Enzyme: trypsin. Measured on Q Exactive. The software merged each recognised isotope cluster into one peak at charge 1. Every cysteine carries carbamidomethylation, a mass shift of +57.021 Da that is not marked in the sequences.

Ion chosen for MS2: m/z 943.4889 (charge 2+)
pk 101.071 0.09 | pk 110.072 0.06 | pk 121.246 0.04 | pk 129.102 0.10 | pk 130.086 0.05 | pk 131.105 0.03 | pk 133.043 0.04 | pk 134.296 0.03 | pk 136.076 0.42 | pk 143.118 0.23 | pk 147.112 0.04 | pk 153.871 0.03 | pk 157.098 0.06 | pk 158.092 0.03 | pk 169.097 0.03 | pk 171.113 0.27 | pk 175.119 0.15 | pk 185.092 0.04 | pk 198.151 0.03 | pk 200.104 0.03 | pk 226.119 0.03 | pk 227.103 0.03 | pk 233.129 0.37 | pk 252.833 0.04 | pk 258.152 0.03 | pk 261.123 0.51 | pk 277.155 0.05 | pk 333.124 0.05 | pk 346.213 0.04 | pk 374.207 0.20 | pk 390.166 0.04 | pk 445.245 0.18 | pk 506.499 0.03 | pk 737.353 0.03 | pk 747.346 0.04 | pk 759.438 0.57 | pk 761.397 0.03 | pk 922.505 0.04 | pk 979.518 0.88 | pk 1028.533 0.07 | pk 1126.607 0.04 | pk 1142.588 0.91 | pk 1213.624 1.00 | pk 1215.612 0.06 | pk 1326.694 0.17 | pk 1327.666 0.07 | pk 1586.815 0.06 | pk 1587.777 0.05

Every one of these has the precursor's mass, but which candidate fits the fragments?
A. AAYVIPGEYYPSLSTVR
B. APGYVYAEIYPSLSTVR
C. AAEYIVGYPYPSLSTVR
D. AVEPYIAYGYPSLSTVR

Best fit: D

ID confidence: 99%
Matched peaks:
175.119,y1
759.438,y7
922.505,y8
979.518,y9
1142.588,y10
1213.624,y11
1326.694,y12
1586.815,y14
171.113,b2
158.092,y1-NH3
445.245,y4-NH3
143.118,a2
157.098,int PS-CO
185.092,int PS
227.103,int EP
233.129,int PY-CO
261.123,int PY
277.155,int YI
374.207,int PYI
390.166,int EPY
136.076,immonium Y